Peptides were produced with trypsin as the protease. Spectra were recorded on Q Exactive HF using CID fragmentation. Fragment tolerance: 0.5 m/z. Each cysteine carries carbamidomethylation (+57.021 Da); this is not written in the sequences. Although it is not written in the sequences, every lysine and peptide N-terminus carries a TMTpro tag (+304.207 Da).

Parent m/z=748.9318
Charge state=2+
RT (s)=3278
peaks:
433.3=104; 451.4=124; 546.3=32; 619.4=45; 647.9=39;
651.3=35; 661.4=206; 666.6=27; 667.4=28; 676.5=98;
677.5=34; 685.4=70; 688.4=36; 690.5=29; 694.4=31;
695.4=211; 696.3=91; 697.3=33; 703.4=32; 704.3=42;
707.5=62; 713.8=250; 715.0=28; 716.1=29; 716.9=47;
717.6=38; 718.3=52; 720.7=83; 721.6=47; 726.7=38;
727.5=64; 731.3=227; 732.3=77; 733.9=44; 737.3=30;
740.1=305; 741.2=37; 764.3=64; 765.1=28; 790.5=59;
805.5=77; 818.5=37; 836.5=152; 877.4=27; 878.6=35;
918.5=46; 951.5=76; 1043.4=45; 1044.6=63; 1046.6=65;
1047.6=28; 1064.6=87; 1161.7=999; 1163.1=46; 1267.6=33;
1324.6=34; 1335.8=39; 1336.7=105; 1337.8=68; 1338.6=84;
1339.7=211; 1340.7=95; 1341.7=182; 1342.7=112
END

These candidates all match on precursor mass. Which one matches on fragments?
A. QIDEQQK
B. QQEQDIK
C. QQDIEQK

QIDEQQK, choice A. Looking at matched b and y ions, we get 11 for A, 6 for B and 6 for C.

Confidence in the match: secure
Peak annotations:
ion	m/z
p-H2O²⁺	740.1
b3	661.4
y4	836.5
y1	451.4
b1	433.3
y6	1064.6
y5	951.5
y3	707.5
b4	790.5
b5	918.5
y4-H2O	818.5
b2	546.3
y3-NH3	690.5